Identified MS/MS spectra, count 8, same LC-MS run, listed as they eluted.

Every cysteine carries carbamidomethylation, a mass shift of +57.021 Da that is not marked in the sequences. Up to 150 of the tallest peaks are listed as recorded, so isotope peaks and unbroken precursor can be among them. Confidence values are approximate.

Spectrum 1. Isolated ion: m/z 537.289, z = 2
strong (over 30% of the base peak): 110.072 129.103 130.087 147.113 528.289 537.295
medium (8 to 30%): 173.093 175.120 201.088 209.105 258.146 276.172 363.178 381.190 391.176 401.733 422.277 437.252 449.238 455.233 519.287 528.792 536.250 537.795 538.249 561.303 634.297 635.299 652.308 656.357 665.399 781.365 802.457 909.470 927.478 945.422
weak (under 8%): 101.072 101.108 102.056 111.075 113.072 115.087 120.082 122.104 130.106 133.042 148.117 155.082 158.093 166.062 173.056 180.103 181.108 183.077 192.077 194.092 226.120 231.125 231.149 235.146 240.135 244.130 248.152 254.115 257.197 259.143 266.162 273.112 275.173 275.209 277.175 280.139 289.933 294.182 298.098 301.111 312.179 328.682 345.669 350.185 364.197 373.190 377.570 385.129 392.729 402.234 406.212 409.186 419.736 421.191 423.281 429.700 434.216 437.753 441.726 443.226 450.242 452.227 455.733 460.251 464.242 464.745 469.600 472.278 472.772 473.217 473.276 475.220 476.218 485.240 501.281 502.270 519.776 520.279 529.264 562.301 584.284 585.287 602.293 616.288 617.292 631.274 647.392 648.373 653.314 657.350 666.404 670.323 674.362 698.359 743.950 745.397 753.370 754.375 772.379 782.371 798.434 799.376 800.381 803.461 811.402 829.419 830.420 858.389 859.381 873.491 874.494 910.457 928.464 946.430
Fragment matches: 147.113 [y1 +K] | 275.209 [y2 +K] | 422.277 [y3 +F] | 665.399 [y5 +KD] | 802.457 [y6 +H] | 401.733 [y6^2] | 873.491 [y7 +A] | 437.252 [y7^2] | 472.772 [y8^2 +A] | 201.088 [b2 +EA] | 409.186 [b4 +AH] | 652.308 [b6 +KD] | 799.376 [b7 +F] | 927.478 [b8 +K] | 464.242 [b8^2] | 129.103 [y1-H2O] | 130.087 [y1-NH3] | 257.197 [y2-H2O] | 520.279 [y4-NH3] | 647.392 [y5-H2O] | 648.373 [y5-NH3] | 392.729 [y6-H2O^2] | 183.077 [b2-H2O] | 254.115 [b3-H2O] | 391.176 [b4-H2O] | 634.297 [b6-H2O] | 781.365 [b7-H2O] | 909.470 [b8-H2O] | 455.233 [b8-H2O^2] | 102.056 [a1] | 173.093 [a2] | 244.130 [a3] | 381.190 [a4] | 528.289 [precursor-H2O^2] | 537.295 [precursor^2] | 181.108 [internal AH-CO] | 209.105 [internal AH] | 266.162 [internal HK] | 276.172 [internal FK] | 280.139 [internal AAH] | 452.227 [internal AHKD] | 101.108 [imm K] | 110.072 [imm H] | 120.082 [imm F] | 111.075 [imm H isotope] | 130.106 [y1-H2O isotope] | 148.117 [y1 isotope] | 277.175 [internal FK isotope] | 402.234 [y6^2 isotope] | 423.281 [y3 isotope] | 437.753 [y7^2 isotope] | 455.733 [b8-H2O^2 isotope] | 464.745 [b8^2 isotope] | 473.276 [y8^2 isotope] | 528.792 [precursor-H2O^2 isotope] | 537.795 [precursor^2 isotope] | 635.299 [b6-H2O isotope] | 653.314 [b6 isotope] | 666.404 [y5 isotope] | 782.371 [b7-H2O isotope] | 800.381 [b7 isotope] | 803.461 [y6 isotope] | 874.494 [y7 isotope]
Candidate peptides:
* EAAHKDFKK 90%

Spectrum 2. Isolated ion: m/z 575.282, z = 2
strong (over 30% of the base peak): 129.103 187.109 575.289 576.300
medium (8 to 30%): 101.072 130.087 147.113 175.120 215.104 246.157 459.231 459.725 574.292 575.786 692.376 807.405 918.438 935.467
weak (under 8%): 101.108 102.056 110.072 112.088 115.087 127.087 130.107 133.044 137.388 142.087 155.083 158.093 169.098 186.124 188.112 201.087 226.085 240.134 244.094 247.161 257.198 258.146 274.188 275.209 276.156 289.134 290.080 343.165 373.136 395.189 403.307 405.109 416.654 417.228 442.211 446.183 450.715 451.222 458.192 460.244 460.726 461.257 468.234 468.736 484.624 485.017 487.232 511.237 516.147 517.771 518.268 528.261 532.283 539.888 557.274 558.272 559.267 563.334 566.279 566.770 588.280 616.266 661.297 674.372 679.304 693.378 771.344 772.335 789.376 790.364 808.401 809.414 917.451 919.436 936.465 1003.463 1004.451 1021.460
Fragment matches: 147.113 [y1 +K] | 275.209 [y2 +K] | 403.307 [y3 +K] | 563.334 [y4 +C] | 692.376 [y5 +E] | 807.405 [y6 +D] | 935.467 [y7 +Q] | 468.234 [y7^2] | 517.771 [y8^2 +V] | 215.104 [b2 +DV] | 343.165 [b3 +Q] | 458.192 [b4 +D] | 1003.463 [b8] | 129.103 [y1-H2O] | 130.087 [y1-NH3] | 257.198 [y2-H2O] | 674.372 [y5-H2O] | 790.364 [y6-NH3] | 917.451 [y7-H2O] | 918.438 [y7-NH3] | 459.231 [y7-H2O^2] | 459.725 [y7-NH3^2] | 187.109 [a2] | 566.279 [precursor-H2O^2] | 566.770 [precursor-NH3^2] | 575.289 [precursor^2] | 244.094 [internal QD] | 289.134 [internal CK] | 290.080 [internal EC] | 373.136 [internal QDE] | 405.109 [internal DEC] | 417.228 [internal CKK] | 101.072 [imm Q] | 101.108 [imm K] | 102.056 [imm E] | 133.044 [imm C(cam)] | 130.107 [y1-H2O isotope] | 188.112 [a2 isotope] | 468.736 [y7^2 isotope] | 518.268 [y8^2 isotope] | 575.786 [precursor^2 isotope] | 693.378 [y5 isotope] | 919.436 [y7-NH3 isotope] | 936.465 [y7 isotope]
Candidate peptides:
* DVQDECKKK 99%

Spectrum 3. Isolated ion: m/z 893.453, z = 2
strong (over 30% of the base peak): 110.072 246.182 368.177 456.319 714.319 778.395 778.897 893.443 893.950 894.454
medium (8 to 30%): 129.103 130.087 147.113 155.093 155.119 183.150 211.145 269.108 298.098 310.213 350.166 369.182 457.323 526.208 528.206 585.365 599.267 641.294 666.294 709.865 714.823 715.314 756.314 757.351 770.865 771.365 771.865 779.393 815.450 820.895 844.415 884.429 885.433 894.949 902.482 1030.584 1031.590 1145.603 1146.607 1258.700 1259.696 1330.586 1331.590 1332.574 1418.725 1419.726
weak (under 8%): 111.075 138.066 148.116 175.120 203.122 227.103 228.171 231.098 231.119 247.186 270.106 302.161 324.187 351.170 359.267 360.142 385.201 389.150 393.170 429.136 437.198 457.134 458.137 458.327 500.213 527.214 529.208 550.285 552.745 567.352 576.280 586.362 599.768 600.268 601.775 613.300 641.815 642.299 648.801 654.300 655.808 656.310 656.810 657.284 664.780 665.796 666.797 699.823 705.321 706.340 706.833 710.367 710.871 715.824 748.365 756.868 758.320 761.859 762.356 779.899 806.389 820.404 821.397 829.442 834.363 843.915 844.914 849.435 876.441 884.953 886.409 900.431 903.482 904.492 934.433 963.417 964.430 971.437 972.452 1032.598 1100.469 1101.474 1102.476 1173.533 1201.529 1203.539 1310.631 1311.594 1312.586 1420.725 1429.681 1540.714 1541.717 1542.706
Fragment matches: 147.113 [y1 +K] | 246.182 [y2 +V] | 359.267 [y3 +I] | 456.319 [y4 +P] | 585.365 [y5 +E] | 815.450 [y7 +TE] | 902.482 [y8 +S] | 1030.584 [y9 +K] | 1145.603 [y10 +D] | 1258.700 [y11 +L] | 1418.725 [y12 +C] | 709.865 [y12^2] | 778.395 [y13^2 +H] | 843.915 [y14^2 +M] | 231.119 [b2 +VM] | 368.177 [b3 +H] | 528.206 [b4 +C] | 641.294 [b5 +L] | 756.314 [b6 +D] | 884.429 [b7 +K] | 971.437 [b8 +S] | 1201.529 [b10 +TE] | 1330.586 [b11 +E] | 665.796 [b11^2] | 714.319 [b12^2 +P] | 1540.714 [b13 +I] | 770.865 [b13^2] | 820.404 [b14^2 +V] | 129.103 [y1-H2O] | 130.087 [y1-NH3] | 228.171 [y2-H2O] | 567.352 [y5-H2O] | 350.166 [b3-H2O] | 1312.586 [b11-H2O] | 657.284 [b11-NH3^2] | 705.321 [b12-H2O^2] | 761.859 [b13-H2O^2] | 762.356 [b13-NH3^2] | 203.122 [a2] | 500.213 [a4] | 613.300 [a5] | 884.953 [precursor-NH3^2] | 183.150 [internal PI-CO] | 211.145 [internal PI] | 227.103 [internal EP] | 231.098 [internal TE] | 269.108 [internal MH] | 298.098 [internal HC] | 310.213 [internal PIV] | 360.142 [internal TEE] | 389.150 [internal CLD] | 429.136 [internal MHC] | 526.208 [internal HCLD] | 110.072 [imm H] | 111.075 [imm H isotope] | 148.116 [y1 isotope] | 247.186 [y2 isotope] | 351.170 [b3-H2O isotope] | 369.182 [b3 isotope] | 457.323 [y4 isotope] | 458.327 [y4 2nd isotope] | 527.214 [internal HCLD isotope] | 529.208 [b4 isotope] | 642.299 [b5 isotope] | 666.294 [b11^2 isotope] | 666.797 [b11^2 2nd isotope] | 710.367 [y12^2 isotope] | 710.871 [y12^2 2nd isotope] | 714.823 [b12^2 isotope] | 771.365 [b13^2 isotope] | 771.865 [b13^2 2nd isotope] | 778.897 [y13^2 isotope] | 779.393 [y13^2 2nd isotope] | 779.899 [y13^2 3rd isotope] | 844.415 [y14^2 isotope] | 844.914 [y14^2 2nd isotope] | 885.433 [b7 isotope] | 903.482 [y8 isotope] | 904.492 [y8 2nd isotope] | 1031.590 [y9 isotope] | 1032.598 [y9 2nd isotope] | 1146.607 [y10 isotope] | 1259.696 [y11 isotope] | 1331.590 [b11 isotope] | 1419.726 [y12 isotope] | 1420.725 [y12 2nd isotope] | 1541.717 [b13 isotope]
Candidate peptides:
* VMHCLDKSTEEPIVK 99%

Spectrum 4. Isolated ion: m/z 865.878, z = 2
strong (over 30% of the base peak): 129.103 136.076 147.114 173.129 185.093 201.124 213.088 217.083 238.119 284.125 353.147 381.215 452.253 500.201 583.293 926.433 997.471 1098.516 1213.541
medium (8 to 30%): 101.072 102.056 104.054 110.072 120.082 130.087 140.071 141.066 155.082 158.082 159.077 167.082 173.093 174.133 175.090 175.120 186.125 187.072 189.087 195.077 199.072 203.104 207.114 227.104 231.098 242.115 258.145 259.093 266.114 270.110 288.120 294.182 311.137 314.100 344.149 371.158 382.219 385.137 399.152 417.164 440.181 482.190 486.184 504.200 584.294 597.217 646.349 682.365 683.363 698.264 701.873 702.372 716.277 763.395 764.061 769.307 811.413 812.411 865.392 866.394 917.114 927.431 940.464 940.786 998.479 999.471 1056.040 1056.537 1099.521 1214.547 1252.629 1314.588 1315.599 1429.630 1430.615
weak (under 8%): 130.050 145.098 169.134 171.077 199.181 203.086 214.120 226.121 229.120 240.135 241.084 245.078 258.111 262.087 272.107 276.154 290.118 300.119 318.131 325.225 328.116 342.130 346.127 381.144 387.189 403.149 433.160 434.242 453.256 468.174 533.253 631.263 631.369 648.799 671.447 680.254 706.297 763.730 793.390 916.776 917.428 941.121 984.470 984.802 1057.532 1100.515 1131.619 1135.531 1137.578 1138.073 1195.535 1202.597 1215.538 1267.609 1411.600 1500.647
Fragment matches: 147.114 [y1 +K] | 294.182 [y2 +F] | 381.215 [y3 +S] | 452.253 [y4 +A] | 583.293 [y5 +M] | 682.365 [y6 +V] | 811.413 [y7 +Q[+0.9840]] | 926.433 [y8 +D] | 997.471 [y9 +A] | 1098.516 [y10 +T] | 1213.541 [y11 +D] | 1314.588 [y12 +T] | 1429.630 [y13 +D] | 1500.647 [y14 +A] | 231.098 [b2 +ET] | 417.164 [b4 +AD] | 129.103 [y1-H2O] | 130.087 [y1-NH3] | 434.242 [y4-H2O] | 793.390 [y7-H2O] | 1195.535 [y11-H2O] | 648.799 [y12-H2O^2] | 1411.600 [y13-H2O] | 213.088 [b2-H2O] | 284.125 [b3-H2O] | 399.152 [b4-H2O] | 500.201 [b5-H2O] | 716.277 [b7-H2O] | 102.056 [a1] | 203.104 [a2] | 141.066 [internal AS-H2O] | 145.098 [internal TA-CO] | 155.082 [internal TA-H2O] | 159.077 [internal AS] | 173.093 [internal TA] | 175.090 [internal MA-CO] | 187.072 [internal AD] | 189.087 [internal DT-CO] | 199.072 [internal DT-H2O] | 201.124 [internal Q[+0.9840]V-CO] | 203.086 [internal MA] | 217.083 [internal DT] | 229.120 [internal Q[+0.9840]V] | 245.078 [internal DQ[+0.9840]] | 270.110 [internal TAD-H2O] | 272.107 [internal MAS-H2O] | 288.120 [internal TAD] | 290.118 [internal MAS] | 300.119 [internal TDT-H2O] | 318.131 [internal TDT] | 344.149 [internal DQ[+0.9840]V] | 403.149 [internal ADTD] | 433.160 [internal DTDT] | 104.054 [imm M] | 120.082 [imm F] | 382.219 [y3 isotope] | 453.256 [y4 isotope] | 584.294 [y5 isotope] | 683.363 [y6 isotope] | 812.411 [y7 isotope] | 927.431 [y8 isotope] | 998.479 [y9 isotope] | 1099.521 [y10 isotope] | 1100.515 [y10 2nd isotope] | 1214.547 [y11 isotope] | 1315.599 [y12 isotope]
Candidate peptides:
* ETADTDTADQ[+0.9840]VMASFK 99%

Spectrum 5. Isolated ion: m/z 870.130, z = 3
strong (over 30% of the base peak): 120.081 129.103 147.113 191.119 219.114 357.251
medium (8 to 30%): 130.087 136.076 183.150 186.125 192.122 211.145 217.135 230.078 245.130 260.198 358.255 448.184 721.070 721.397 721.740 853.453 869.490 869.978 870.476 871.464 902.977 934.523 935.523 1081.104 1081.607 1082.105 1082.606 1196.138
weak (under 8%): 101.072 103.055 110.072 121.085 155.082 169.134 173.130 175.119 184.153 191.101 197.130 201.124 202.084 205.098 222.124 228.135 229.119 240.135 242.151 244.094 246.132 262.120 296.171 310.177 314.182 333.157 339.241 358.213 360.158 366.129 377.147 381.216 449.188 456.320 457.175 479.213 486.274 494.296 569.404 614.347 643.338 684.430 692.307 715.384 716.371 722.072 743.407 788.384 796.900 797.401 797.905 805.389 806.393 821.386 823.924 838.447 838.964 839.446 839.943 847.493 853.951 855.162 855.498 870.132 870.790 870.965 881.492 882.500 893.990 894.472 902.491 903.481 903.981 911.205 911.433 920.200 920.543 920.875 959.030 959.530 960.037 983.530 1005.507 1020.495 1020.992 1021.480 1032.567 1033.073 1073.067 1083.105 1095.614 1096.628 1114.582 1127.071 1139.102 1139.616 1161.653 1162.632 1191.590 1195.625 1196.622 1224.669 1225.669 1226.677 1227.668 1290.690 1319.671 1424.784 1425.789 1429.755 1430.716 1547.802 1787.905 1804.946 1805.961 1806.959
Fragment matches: 147.113 [y1 +K] | 260.198 [y2 +L] | 357.251 [y3 +P] | 456.320 [y4 +V] | 569.404 [y5 +L] | 684.430 [y6 +D] | 847.493 [y7 +Y] | 934.523 [y8 +S] | 1161.653 [y10 +NL] | 1290.690 [y11 +E] | 902.491 [y15^2] | 959.030 [y16^2 +I] | 1032.567 [y17^2 +F] | 1081.104 [y18^2 +P] | 1195.625 [y20^2 +ND] | 219.114 [b2 +AF] | 333.157 [b3 +N] | 448.184 [b4 +D] | 692.307 [b6 +PF] | 805.389 [b7 +I] | 1020.495 [b17^2] | 129.103 [y1-H2O] | 130.087 [y1-NH3] | 339.241 [y3-H2O] | 893.990 [y15-NH3^2] | 1430.716 [b12-NH3] | 191.119 [a2] | 870.132 [precursor^3] | 169.134 [internal VP-CO] | 173.130 [internal LS-CO] | 183.150 [internal PL-CO] | 197.130 [internal VP] | 201.124 [internal LS] | 202.084 [internal ND-CO] | 211.145 [internal PL] | 217.135 [internal PF-CO] | 228.135 [internal NL] | 229.119 [internal DL] | 230.078 [internal ND] | 242.151 [internal IQ] | 244.094 [internal EN] | 245.130 [internal PF] | 262.120 [internal FN] | 358.213 [internal PFI] | 360.158 [internal DPF] | 366.129 [internal SYD] | 377.147 [internal FND] | 479.213 [internal LSYD] | 486.274 [internal PFIQ] | 743.407 [internal PFIQKE] | 101.072 [imm Q] | 120.081 [imm F] | 136.076 [imm Y] | 121.085 [imm F isotope] | 184.153 [internal PL-CO isotope] | 192.122 [a2 isotope] | 246.132 [internal PF isotope] | 358.255 [y3 isotope] | 449.188 [b4 isotope] | 806.393 [b7 isotope] | 935.523 [y8 isotope] | 959.530 [y16^2 isotope] | 960.037 [y16^2 2nd isotope] | 1020.992 [b17^2 isotope] | 1033.073 [y17^2 isotope] | 1081.607 [y18^2 isotope] | 1082.105 [y18^2 2nd isotope] | 1082.606 [y18^2 3rd isotope]
Candidate peptides:
* AFNDPFIQKEKENLSYDLVPLK 99%
Probable co-eluting peptide: GKQSLETICLLLAYK, charge 2, m/z 868.99; its peaks: 186.125 [b2] | 310.177 [y2] | 314.182 [b3] | 381.216 [y3] | 494.296 [y4] | 643.338 [b6]

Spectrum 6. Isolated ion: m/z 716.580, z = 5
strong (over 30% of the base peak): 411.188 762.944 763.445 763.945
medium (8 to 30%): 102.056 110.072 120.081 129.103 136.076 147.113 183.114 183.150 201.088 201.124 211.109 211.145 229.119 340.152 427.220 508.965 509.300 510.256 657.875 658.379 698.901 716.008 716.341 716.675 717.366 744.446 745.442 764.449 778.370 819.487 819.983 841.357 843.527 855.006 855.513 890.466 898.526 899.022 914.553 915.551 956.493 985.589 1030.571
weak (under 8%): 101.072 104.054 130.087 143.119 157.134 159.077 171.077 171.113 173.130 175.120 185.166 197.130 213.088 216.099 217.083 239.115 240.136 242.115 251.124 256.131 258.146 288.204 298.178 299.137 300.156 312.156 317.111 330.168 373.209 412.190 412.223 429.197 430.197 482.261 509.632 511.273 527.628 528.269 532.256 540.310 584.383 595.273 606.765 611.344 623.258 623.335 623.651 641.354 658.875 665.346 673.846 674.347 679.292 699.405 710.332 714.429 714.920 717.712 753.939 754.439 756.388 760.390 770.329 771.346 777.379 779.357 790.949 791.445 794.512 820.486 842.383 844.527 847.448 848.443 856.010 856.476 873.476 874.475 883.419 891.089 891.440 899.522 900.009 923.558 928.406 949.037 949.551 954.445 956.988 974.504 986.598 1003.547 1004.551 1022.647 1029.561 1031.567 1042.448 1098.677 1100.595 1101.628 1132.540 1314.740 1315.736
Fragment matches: 147.113 [y1 +K] | 373.209 [y3 +PE] | 744.446 [y6 +SKR] | 914.553 [y8 +AV] | 985.589 [y9 +A] | 1098.677 [y10 +I] | 1314.740 [y12 +SE] | 657.875 [y12^2] | 714.429 [y13^2 +I] | 762.944 [y14^2 +P] | 508.965 [y14^3] | 819.487 [y15^2 +L] | 855.006 [y16^2 +A] | 898.526 [y17^2 +S] | 949.037 [y18^2 +T] | 229.119 [b2 +EV] | 429.197 [b4 +EA] | 528.269 [b5 +V] | 641.354 [b6 +I] | 129.103 [y1-H2O] | 130.087 [y1-NH3] | 258.146 [y2-H2O] | 753.939 [y14-H2O^2] | 754.439 [y14-NH3^2] | 211.109 [b2-H2O] | 340.152 [b3-H2O] | 411.188 [b4-H2O] | 510.256 [b5-H2O] | 623.335 [b6-H2O] | 883.419 [b16-H2O^2] | 102.056 [a1] | 201.124 [a2] | 330.168 [a3] | 143.119 [internal AV-CO] | 159.077 [internal AS] | 171.113 [internal AV] | 183.150 [internal IP-CO] | 201.088 [internal EA] | 211.145 [internal IP] | 213.088 [internal PD] | 216.099 [internal NT] | 217.083 [internal SE] | 298.178 [internal PIS] | 300.156 [internal VEA] | 427.220 [internal PISE] | 540.310 [internal PISEI] | 611.344 [internal PISEIA] | 770.329 [internal PDHCIF] | 110.072 [imm H] | 120.081 [imm F] | 412.190 [b4-H2O isotope] | 509.300 [y14^3 isotope] | 509.632 [y14^3 2nd isotope] | 658.379 [y12^2 isotope] | 658.875 [y12^2 2nd isotope] | 763.445 [y14^2 isotope] | 763.945 [y14^2 2nd isotope] | 764.449 [y14^2 3rd isotope] | 819.983 [y15^2 isotope] | 820.486 [y15^2 2nd isotope] | 855.513 [y16^2 isotope] | 856.010 [y16^2 2nd isotope] | 899.022 [y17^2 isotope] | 899.522 [y17^2 2nd isotope] | 915.551 [y8 isotope] | 986.598 [y9 isotope] | 1315.736 [y12 isotope]
Candidate peptides:
* EVEAVIPDHCIFASNTSALPISEIAAVSKRPEK 99%

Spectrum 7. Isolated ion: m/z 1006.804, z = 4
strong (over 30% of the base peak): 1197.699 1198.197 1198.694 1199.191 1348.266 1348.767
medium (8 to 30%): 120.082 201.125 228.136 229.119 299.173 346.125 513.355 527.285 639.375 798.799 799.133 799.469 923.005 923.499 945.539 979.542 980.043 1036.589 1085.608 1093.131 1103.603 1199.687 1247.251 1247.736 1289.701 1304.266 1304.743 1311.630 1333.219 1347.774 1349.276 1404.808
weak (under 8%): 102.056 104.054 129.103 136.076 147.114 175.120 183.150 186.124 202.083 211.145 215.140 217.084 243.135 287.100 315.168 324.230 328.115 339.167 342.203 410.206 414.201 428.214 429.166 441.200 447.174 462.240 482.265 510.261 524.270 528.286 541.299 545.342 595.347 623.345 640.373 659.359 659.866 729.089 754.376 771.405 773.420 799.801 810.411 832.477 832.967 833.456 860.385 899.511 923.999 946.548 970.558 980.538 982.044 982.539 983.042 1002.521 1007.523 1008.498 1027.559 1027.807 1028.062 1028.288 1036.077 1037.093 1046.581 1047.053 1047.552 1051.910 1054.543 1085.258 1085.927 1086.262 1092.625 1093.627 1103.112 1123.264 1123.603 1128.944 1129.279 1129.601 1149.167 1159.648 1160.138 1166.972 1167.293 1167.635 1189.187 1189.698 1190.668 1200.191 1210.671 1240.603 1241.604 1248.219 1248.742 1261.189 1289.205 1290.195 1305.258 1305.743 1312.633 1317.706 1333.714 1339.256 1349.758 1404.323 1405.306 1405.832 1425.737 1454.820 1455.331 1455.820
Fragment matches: 175.120 [y1 +R] | 545.342 [y4 +EKL] | 945.539 [y8] | 1317.706 [y11 +RTD] | 659.359 [y11^2] | 773.420 [y13^2 +ID] | 923.005 [y16^2 +GNK] | 979.542 [y17^2 +L] | 1036.077 [y18^2 +I] | 1092.625 [y19^2 +L] | 1149.167 [y20^2 +I] | 1197.699 [y21^2 +P] | 798.799 [y21^3] | 1304.266 [y23^2 +NV] | 1347.774 [y24^2 +S] | 1404.323 [y25^2 +I] | 1454.820 [y26^2 +T] | 1085.258 [y29^3 +TDE] | 1128.944 [y30^3 +M] | 229.119 [b2 +VE] | 342.203 [b3 +L] | 527.285 [b5 +NA] | 771.405 [b7 +LM] | 1027.559 [y18-NH3^2] | 1189.187 [y21-NH3^2] | 1339.256 [y24-NH3^2] | 510.261 [b5-NH3] | 623.345 [b6-NH3] | 754.376 [b7-NH3] | 201.125 [a2] | 299.173 [internal LNA] | 315.168 [internal ISN] | 324.230 [internal PIL] | 328.115 [internal TDE-H2O] | 346.125 [internal TDE] | 428.214 [internal ELNA] | 447.174 [internal TDET] | 102.056 [imm E] | 104.054 [imm M] | 528.286 [b5 isotope] | 659.866 [y11^2 isotope] | 799.133 [y21^3 isotope] | 799.469 [y21^3 2nd isotope] | 799.801 [y21^3 3rd isotope] | 923.499 [y16^2 isotope] | 923.999 [y16^2 2nd isotope] | 946.548 [y8 isotope] | 980.043 [y17^2 isotope] | 980.538 [y17^2 2nd isotope] | 1028.062 [y18-NH3^2 isotope] | 1093.131 [y19^2 isotope] | 1093.627 [y19^2 2nd isotope] | 1129.279 [y30^3 isotope] | 1189.698 [y21-NH3^2 isotope] | 1198.197 [y21^2 isotope] | 1198.694 [y21^2 2nd isotope] | 1199.191 [y21^2 3rd isotope] | 1348.266 [y24^2 isotope] | 1348.767 [y24^2 2nd isotope] | 1349.276 [y24^2 3rd isotope] | 1455.331 [y26^2 isotope]
Candidate peptides:
* VELNALMTDETISNVPILILGNKIDRTDAISEEKLR 99%

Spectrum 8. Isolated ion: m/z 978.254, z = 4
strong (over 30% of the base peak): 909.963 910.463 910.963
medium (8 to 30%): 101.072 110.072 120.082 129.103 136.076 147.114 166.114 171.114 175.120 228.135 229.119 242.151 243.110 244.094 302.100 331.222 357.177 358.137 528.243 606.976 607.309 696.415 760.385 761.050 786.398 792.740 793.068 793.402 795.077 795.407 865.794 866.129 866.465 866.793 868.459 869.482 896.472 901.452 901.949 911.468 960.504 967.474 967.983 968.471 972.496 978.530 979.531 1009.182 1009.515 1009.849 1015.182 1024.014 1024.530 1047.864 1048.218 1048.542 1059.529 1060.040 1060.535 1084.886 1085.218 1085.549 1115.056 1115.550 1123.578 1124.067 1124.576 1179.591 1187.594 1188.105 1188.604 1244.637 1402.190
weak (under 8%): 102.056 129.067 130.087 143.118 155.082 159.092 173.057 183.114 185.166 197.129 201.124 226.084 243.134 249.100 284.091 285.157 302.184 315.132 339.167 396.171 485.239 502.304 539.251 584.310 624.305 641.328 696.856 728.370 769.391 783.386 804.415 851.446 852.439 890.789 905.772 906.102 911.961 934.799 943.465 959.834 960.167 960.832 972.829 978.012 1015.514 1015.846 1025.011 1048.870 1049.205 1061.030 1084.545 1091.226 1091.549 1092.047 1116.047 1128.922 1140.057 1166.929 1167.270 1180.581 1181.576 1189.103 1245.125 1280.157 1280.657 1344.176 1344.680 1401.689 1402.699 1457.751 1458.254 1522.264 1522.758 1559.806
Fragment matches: 175.120 [y1 +R] | 331.222 [y2 +R] | 166.114 [y2^2] | 696.856 [y12^2] | 804.415 [y14^2 +SK] | 909.963 [y16^2 +PN] | 606.976 [y16^3] | 967.474 [y17^2 +D] | 1024.014 [y18^2 +L] | 1059.529 [y19^2 +A] | 1123.578 [y20^2 +Q] | 1187.594 [y21^2 +Q] | 1457.751 [y26^2] | 1047.864 [y28^3 +VQ] | 171.114 [b2 +VA] | 285.157 [b3 +N] | 528.243 [b5 +QD] | 641.328 [b6 +L] | 769.391 [b7 +Q] | 868.459 [b8 +V] | 901.452 [y16-NH3^2] | 1115.056 [y20-NH3^2] | 624.305 [b6-NH3] | 143.118 [a2] | 315.132 [internal DQA] | 357.177 [internal QDL] | 358.137 [internal NQD] | 485.239 [internal QDLQ] | 101.072 [imm Q] | 102.056 [imm E] | 120.082 [imm F] | 607.309 [y16^3 isotope] | 901.949 [y16-NH3^2 isotope] | 910.463 [y16^2 isotope] | 910.963 [y16^2 2nd isotope] | 911.468 [y16^2 3rd isotope] | 967.983 [y17^2 isotope] | 1115.550 [y20-NH3^2 isotope] | 1116.047 [y20-NH3^2 2nd isotope] | 1188.105 [y21^2 isotope] | 1188.604 [y21^2 2nd isotope] | 1189.103 [y21^2 3rd isotope] | 1458.254 [y26^2 isotope]
Candidate peptides:
* VANQDLQVQLDQALQQALDPNSKGNSLFAEVEDRR 99%

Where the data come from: The origin of the sample is Homo sapiens. Experimental condition: material: cell line; strain: IOSE397. For digestion, trypsin was used. Fragmented using HCD.